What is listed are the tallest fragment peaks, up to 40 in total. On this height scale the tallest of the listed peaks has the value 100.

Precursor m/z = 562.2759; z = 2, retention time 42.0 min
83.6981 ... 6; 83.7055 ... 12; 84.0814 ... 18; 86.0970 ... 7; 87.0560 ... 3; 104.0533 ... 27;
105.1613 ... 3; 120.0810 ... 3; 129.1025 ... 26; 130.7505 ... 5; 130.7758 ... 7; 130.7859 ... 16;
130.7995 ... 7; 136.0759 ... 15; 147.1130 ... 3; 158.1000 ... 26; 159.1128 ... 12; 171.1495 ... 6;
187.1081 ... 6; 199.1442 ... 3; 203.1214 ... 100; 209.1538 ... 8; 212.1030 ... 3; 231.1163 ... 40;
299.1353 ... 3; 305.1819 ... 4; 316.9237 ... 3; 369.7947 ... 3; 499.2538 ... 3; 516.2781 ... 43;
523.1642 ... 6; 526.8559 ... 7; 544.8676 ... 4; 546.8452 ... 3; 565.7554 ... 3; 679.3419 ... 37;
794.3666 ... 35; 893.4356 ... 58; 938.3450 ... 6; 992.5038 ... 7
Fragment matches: imm K-NH3 84.08, imm N 87.06, imm M 104.05, y(1)-H2O 129.10, imm Y 136.08, y(1) 147.11, int VV-CO 171.15, int VV 199.14, a(2) 203.12, int PN 212.10, b(2) 231.12, int PNS 299.14, y(3) 305.18, y(5)-NH3 499.25, y(5) 516.28, y(6) 679.34, y(7) 794.37, y(8) 893.44, y(9) 992.50
Candidate sequences:
1) MVVDYPNSAK (very strong)
Modified residues: none
Calculated mass: 1122.5379 Da
Mass error: -0.6 ppm
Share of listed intensity explained: 74%
Backbone bonds with an ion: 7 of 9
Protein match: 18S rRNA (guanine-N(7))-methyltransferase (BUD23, O43709)
Position in protein: 187-196
Species: Homo sapiens
Order not shown by the fragments: P6-N7, S8-A9

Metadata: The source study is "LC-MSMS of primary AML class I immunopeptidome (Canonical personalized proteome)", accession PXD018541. Sample species: Homo sapiens. Recorded for this sample: material: leukemic blasts; clinical group: acute myeloid leukemia; extract: MHC class I peptides. Enzyme field: none; sample not digested. Spectra from Q Exactive HF.